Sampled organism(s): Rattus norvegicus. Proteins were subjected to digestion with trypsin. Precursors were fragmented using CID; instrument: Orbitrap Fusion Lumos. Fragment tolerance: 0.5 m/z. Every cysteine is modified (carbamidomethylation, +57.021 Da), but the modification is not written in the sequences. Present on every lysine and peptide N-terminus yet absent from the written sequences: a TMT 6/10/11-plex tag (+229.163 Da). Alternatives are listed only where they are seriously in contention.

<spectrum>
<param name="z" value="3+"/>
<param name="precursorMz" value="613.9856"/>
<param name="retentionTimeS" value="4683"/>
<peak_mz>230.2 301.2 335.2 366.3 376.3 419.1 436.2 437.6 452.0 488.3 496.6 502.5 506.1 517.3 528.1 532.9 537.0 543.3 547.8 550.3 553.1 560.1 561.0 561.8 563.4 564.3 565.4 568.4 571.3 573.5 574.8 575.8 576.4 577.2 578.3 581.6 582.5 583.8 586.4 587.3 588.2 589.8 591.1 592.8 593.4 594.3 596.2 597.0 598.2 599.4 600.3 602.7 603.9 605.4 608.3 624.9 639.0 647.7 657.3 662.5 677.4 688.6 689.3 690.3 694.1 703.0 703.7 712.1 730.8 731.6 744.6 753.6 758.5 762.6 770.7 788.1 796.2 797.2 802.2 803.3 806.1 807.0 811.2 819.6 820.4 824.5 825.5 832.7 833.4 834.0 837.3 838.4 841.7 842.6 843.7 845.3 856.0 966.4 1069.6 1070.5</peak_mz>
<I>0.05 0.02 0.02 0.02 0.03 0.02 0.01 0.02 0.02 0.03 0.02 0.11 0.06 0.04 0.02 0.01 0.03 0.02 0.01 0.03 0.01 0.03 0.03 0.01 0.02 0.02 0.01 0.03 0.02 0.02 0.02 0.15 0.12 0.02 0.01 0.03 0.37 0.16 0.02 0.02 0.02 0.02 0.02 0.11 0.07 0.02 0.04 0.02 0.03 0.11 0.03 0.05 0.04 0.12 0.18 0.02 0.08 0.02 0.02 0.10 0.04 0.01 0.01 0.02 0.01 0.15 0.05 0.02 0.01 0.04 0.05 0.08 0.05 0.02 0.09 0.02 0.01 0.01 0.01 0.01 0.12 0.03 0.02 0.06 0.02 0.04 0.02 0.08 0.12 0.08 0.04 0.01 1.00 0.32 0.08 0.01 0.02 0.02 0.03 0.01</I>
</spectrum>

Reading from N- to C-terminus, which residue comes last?
R = arginine.

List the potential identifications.
ASEKECLQTCR
How sure: 0.99
Also possible: none in contention

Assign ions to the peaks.
502.5 [b5++]; 517.3 [b3+]; 582.5 [b6++]; 608.3 [precursor-H2O+++]; 639.0 [b7++]; 662.5 [y8++]; 677.4 [y5+]; 703.0 [b8++]; 753.6 [b9++]; 770.7 [y10++]; 833.4 [b10++]; 837.3 [y6+]; 838.4 [y6+ isotope]

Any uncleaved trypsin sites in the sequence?
Missed after K4; count 1.